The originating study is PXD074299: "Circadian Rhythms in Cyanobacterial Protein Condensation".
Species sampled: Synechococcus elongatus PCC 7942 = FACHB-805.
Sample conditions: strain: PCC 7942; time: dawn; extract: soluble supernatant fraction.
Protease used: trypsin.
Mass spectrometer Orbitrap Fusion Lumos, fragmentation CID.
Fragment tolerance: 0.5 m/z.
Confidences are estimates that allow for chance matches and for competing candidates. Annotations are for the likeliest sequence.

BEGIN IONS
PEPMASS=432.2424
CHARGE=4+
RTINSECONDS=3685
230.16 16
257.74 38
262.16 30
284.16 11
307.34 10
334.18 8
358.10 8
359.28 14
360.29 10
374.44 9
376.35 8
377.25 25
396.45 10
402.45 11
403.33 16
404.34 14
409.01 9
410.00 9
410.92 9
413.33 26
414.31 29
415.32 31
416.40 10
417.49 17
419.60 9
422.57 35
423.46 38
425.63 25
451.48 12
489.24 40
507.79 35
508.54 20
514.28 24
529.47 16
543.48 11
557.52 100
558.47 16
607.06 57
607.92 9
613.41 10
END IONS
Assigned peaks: {"262.16": "y2", "377.25": "y3", "514.28": "y4", "257.74": "y4^2+", "413.33": "y7^2+", "451.48": "b6^2+", "507.79": "b7^2+", "557.52": "b8^2+", "607.06": "b9^2+", "489.24": "b11^3+", "613.41": "y5 or y11^2+"}
Putative IDs:
1. [TMT6plex]-DRAELSLVVHDSR, 99%
PTMs: a TMT 6/10/11-plex tag on the N-terminus
Formula: C70[13C]4H125N22[15N]O24
Share of listed intensity explained: 48%
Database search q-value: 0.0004
Neutral mass: 1724.940 Da